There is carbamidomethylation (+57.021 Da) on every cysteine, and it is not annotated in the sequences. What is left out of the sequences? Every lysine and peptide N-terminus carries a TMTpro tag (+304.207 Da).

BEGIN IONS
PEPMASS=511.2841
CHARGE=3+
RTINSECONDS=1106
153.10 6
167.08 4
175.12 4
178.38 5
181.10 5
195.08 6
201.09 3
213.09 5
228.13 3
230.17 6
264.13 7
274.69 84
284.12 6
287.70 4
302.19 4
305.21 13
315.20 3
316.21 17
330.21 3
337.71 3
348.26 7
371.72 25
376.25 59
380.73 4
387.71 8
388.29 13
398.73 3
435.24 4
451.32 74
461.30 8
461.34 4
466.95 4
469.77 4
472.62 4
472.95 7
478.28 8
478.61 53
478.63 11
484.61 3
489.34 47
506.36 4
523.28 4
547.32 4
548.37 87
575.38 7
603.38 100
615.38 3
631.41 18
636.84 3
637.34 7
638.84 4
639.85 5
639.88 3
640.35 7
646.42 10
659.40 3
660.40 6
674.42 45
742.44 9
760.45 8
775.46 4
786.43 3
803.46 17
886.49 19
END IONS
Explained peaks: 451.32: y1, 548.37: y2, 274.69: y2(2+), 376.25: b1, 489.34: b2, 603.38: b3, 674.42: b4, 803.46: b5, 631.41: y3-H3PO4, 316.21: y3-H3PO4(2+), 760.45: y4-H3PO4, 380.73: y4-H3PO4(2+), 786.43: b5-NH3, 886.49: b6-H3PO4, 348.26: a1, 461.34: a2, 575.38: a3, 646.42: a4, 775.46: a5, 478.63: p-H3PO4(3+), 201.09: int(AE), 228.13: int(LN), 305.21: whole tag
Best match: ALNAET(ph)PK
Chance of being right: 0.99
PTMs: phosphorylation on T6 | Monoisotopic mass: 1530.8304 Da | Mass error: +0.0 ppm | Order taken from the database: none

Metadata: Organism: Mus musculus. Protease used: trypsin. How were the ions fragmented? By HCD.